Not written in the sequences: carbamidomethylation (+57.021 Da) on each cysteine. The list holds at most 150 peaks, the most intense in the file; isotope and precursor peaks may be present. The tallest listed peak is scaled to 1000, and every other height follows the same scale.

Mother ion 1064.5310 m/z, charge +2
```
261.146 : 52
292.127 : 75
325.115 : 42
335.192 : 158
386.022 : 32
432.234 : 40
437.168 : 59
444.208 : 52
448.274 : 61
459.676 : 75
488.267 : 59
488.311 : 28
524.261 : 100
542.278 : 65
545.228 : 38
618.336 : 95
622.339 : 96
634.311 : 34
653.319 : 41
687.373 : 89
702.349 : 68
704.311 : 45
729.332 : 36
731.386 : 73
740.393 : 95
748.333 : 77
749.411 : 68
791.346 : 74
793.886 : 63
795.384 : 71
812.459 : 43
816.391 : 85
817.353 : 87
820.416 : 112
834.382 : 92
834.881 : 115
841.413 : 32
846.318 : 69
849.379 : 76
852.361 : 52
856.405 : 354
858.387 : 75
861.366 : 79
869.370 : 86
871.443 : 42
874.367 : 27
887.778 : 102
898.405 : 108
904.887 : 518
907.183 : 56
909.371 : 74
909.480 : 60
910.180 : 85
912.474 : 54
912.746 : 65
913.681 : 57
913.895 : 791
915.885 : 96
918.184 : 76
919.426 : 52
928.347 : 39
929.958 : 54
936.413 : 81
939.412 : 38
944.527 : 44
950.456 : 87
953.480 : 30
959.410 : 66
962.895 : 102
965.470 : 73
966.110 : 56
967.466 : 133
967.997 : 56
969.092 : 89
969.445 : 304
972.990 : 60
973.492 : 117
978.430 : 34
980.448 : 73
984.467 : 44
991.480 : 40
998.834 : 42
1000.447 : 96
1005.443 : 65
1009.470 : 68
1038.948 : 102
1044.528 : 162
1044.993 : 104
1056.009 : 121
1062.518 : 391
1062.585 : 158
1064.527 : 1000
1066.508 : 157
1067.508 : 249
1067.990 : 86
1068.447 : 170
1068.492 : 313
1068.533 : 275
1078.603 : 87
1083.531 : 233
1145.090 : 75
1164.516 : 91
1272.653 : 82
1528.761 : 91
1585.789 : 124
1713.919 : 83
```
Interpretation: AVATEAGANFINISM[Oxidation]SSITSK (90%)
Modified residues: oxidation on M15
Formula: C90H150N24O33S
Error: -2.0 ppm
Matched intensity: 22%
Bonds covered: 7 of 20
Neutral mass: 2127.047 Da
Order not shown by the fragments: A1-A6, A8-I11, N12-I13, S14-M15, T19-K21
Assigned peaks:
y3 335.192
y4 448.274
y6 622.339
b8-H2O 653.319
y8 856.405
p-NH3^2+ 1056.009
p^2+ 1064.527
y10-NH3 1066.508
y10 1083.531
b13 1272.653
y14 1528.761
y15 1585.789

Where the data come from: The sample analysed here came from Arabidopsis thaliana. Recorded for this sample: extract: IgG bead affinity purification, in-gel tryptic digest. The proteins were cleaved with trypsin. For these measurements the instrument was maXis.